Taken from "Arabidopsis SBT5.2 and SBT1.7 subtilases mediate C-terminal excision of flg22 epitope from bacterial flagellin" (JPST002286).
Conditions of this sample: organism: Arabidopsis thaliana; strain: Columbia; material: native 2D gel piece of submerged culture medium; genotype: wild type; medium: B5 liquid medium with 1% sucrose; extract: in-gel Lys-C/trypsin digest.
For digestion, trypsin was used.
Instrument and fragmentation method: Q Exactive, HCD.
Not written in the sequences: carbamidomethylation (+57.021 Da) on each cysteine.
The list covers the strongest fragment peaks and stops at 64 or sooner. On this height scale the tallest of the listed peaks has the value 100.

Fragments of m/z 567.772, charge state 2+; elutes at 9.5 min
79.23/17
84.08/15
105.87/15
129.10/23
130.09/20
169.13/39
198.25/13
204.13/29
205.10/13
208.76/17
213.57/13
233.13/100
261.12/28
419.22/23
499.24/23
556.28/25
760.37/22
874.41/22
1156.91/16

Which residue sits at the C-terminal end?
Residue: lysine (K).

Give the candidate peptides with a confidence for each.
M[+15.9949]INGFHGSAGK [0.99]

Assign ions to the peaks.
204.13 y2, 419.22 y5, 556.28 y6, 760.37 y8, 874.41 y9, 261.12 b2, 129.10 y1-H2O, 130.09 y1-NH3, 233.13 a2, 84.08 Imm-K-NH3

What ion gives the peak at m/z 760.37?
For m/z 760.37, the assignment is y8: the last 8 residues (GFHGSAGK), charge 1+.